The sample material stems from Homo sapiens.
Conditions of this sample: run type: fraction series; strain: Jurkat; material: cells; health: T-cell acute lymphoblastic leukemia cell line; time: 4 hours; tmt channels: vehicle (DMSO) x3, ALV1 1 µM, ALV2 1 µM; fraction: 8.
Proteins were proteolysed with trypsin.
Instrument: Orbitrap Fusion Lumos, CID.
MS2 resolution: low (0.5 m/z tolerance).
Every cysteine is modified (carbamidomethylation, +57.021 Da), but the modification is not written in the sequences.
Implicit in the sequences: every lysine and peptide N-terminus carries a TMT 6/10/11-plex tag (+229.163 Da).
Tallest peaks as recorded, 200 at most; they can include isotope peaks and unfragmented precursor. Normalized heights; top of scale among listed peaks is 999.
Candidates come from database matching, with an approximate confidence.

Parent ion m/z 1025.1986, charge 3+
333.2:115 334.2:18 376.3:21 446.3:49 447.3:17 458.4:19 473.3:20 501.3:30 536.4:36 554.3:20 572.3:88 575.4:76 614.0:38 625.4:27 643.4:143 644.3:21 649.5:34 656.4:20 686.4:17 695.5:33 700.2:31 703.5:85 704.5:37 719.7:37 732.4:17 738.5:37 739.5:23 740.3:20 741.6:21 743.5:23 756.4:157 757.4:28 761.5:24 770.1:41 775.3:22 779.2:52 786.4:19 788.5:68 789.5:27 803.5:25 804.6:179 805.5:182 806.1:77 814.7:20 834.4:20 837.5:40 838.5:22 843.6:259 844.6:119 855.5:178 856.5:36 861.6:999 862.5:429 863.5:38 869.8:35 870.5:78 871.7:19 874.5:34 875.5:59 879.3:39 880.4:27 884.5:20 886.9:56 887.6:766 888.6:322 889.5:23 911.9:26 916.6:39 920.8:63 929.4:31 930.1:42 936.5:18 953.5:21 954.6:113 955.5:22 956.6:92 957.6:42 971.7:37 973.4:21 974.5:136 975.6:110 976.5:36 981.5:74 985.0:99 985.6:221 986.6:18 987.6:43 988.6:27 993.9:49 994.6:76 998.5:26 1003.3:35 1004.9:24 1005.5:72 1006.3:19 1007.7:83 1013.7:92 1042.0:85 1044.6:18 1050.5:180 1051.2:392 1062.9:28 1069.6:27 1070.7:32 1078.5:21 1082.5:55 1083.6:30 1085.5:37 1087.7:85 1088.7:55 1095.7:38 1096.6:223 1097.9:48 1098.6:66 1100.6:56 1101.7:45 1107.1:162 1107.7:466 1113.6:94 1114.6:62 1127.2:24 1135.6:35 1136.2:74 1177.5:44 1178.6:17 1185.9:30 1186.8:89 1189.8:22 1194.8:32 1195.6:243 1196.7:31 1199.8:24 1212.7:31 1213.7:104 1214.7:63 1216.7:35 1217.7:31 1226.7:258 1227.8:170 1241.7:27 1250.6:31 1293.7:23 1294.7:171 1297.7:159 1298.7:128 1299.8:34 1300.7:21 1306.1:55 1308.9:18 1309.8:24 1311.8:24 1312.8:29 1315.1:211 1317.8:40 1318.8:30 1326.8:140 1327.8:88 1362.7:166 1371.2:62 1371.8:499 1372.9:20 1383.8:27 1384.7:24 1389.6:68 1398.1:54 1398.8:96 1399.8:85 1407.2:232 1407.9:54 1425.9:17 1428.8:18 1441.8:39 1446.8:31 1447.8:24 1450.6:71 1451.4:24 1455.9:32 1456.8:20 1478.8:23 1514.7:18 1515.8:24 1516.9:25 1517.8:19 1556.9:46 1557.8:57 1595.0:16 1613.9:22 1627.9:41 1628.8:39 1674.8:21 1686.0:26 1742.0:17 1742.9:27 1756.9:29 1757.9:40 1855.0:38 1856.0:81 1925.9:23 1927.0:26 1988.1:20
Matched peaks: y(3)+ +ASR = 333.2 | y(4)+ +I = 446.3 | y(5)+ +E = 575.4 | y(6)+ +Q = 703.5 | y(7)+ +T = 804.6 | y(8)+ +G = 861.6 | y(9)+ +L = 974.5 | y(10)+ +I = 1087.7 | y(11)+ +E = 1216.7 | y(12)+ +T = 1317.8 | y(13)+ +E = 1446.8 | y(14)+ +A = 1517.8 | b(2)+ +EV = 458.4 | b(4)+ +GG = 572.3 | b(6)+ +SE = 788.5 | b(7)+ +V = 887.6 | b(9)+ +PE = 1113.6 | b(10)+ +I = 1226.7 | b(11)+ +A = 1297.7 | b(12)+ +T = 1398.8 | b(13)+ +G = 1455.9 | b(14)+ +T = 1556.9 | b(15)+ +A = 1627.9 | b(16)+ +E = 1756.9 | b(19)++ +TEI = 1050.5 | b(20)++ +L = 1107.1 | b(24)++ = 1315.1 | y(8)-H2O+ = 843.6 | b(15)-H2O++ = 805.5 | b(18)-H2O++ = 985.0 | y(9)-H2O+ or a(8)+ = 956.6 | y(4)+ M+1 = 447.3 | y(6)+ M+1 = 704.5 | b(6)+ M+1 = 789.5 | y(8)-H2O+ M+1 = 844.6 | y(8)+ M+1 = 862.5 | b(7)+ M+1 = 888.6 | y(10)+ M+1 = 1088.7 | b(9)+ M+1 = 1114.6 | y(11)+ M+1 = 1217.7 | b(10)+ M+1 = 1227.8 | b(11)+ M+1 = 1298.7 | y(12)+ M+1 = 1318.8 | b(12)+ M+1 = 1399.8 | y(13)+ M+1 = 1447.8 | b(13)+ M+1 = 1456.8 | b(15)+ M+1 = 1628.8
Plausible peptides: {"EVGGSEVPEIATGTAETEILGTQEIASR": "secure, 99%"}
Mass error: +2.4 ppm
Bonds covered: 21 of 27
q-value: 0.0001
From protein: EH domain-binding protein 1-like protein 1 (EHBP1L1, Q8N3D4)
Organism: Homo sapiens
Neutral mass: 3072.574 Da